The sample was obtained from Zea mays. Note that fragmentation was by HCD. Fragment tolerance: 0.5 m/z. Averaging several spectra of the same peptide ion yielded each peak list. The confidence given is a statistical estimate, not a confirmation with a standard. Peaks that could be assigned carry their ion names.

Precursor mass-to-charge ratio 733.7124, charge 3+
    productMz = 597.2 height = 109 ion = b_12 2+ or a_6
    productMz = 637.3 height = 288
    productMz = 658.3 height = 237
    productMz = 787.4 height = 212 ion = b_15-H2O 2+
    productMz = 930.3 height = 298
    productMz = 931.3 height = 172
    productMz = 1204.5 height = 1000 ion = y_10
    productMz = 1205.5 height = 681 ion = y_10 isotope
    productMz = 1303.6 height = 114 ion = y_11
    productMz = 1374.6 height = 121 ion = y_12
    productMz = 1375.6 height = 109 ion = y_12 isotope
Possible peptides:
1. VGLIQNSIAVPTTC[Carbamidomethyl]HFADQK | about even